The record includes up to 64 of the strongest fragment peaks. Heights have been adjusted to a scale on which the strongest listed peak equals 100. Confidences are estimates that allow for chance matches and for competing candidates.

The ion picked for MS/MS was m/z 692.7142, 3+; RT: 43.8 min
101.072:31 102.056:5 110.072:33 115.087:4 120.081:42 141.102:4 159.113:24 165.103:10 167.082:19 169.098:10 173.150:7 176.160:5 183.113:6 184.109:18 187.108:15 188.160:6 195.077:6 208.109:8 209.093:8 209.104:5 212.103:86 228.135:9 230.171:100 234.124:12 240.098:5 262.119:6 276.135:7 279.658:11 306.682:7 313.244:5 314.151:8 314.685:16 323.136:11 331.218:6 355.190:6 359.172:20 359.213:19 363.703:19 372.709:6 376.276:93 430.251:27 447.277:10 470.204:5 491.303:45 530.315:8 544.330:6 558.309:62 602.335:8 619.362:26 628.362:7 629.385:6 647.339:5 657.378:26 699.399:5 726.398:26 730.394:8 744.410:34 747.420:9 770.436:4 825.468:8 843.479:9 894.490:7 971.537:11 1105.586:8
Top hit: (+229.16)-EAQVSVQPNFQQDK(+229.16) - 0.90
Molecular formula: C85[13C]8H148N22[15N]2O29; Matched intensity: 77%; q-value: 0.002; Measured neutral mass: 2075.121 Da; Residues whose order the peaks leave open: P8-N9
Ion assignments: [(376.276, "y1 +K(+229.16)"), (491.303, "y2 +D"), (619.362, "y3 +Q"), (747.420, "y4 +Q"), (894.490, "y5 +F"), (1105.586, "y7 +PN"), (359.213, "b1 +(+229.16)-E"), (430.251, "b2 +A"), (558.309, "b3 +Q"), (657.378, "b4 +V"), (744.410, "b5 +S"), (843.479, "b6 +V"), (971.537, "b7 +Q"), (602.335, "y3-NH3"), (730.394, "y4-NH3"), (726.398, "b5-H2O"), (825.468, "b6-H2O"), (331.218, "a1"), (530.315, "a3"), (629.385, "a4"), (159.113, "int VS-CO"), (169.098, "int VS-H2O"), (184.109, "int PN-CO"), (187.108, "int VS"), (212.103, "int PN"), (228.135, "int QV"), (234.124, "int NF-CO"), (262.119, "int NF"), (276.135, "int FQ"), (359.172, "int PNF"), (101.072, "imm(Q)"), (102.056, "imm(E)"), (120.081, "imm(F)"), (230.171, "tag ion")]

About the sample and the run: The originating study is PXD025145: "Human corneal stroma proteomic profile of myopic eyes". Organism of origin: Homo sapiens. Sample conditions: run type: fraction series; material: corneal stroma tissue (surgical lenticule); clinical group: myopia; tmt channels: low myopia (3 pools) and high myopia (3 pools); fraction: fraction 5. The proteins were cleaved with trypsin. Fragmentation: HCD; instrument: Q Exactive.